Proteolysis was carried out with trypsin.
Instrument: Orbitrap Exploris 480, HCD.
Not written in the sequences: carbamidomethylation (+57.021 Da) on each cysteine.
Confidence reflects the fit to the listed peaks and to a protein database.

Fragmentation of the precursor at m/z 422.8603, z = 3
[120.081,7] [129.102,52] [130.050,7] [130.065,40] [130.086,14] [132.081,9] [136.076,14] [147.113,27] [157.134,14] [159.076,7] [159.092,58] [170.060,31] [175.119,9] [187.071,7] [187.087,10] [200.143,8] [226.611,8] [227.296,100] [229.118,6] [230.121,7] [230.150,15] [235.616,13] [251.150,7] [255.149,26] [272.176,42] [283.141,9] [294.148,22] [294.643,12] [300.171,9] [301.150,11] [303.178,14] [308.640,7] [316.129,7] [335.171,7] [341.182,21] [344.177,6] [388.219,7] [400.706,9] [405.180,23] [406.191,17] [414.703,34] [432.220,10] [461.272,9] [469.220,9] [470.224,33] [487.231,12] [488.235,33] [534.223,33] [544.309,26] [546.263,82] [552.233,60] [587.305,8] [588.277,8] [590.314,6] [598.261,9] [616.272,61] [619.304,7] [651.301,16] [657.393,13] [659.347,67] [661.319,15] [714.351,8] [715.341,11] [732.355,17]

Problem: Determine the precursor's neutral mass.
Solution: It comes to 1265.559 Da, via (m/z − 1.00728) × 3.

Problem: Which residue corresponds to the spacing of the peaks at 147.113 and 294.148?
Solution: Observed difference: 147.035. Matching residue: methionine (M) with oxidation. Residue mass: 147.035.

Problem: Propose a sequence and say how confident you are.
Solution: {"DGKWEVEEM(+15.99)K": "99%"}

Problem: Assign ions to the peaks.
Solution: 129.102 (y1-H2O), 130.086 (y1-NH3), 147.113 (y1), 159.092 (immonium W), 230.150 (y2-CH4SO), 283.141 (b3-H2O), 294.148 (y2), 301.150 (b3), 308.640 (b5 2+), 405.180 (y3-H2O), 469.220 (b4-H2O), 487.231 (b4), 488.235 (y4-CH4SO), 534.223 (y4-H2O), 552.233 (y4), 587.305 (y5-CH4SO), 588.277 (a5), 598.261 (b5-H2O), 616.272 (b5), 651.301 (y5), 715.341 (b6)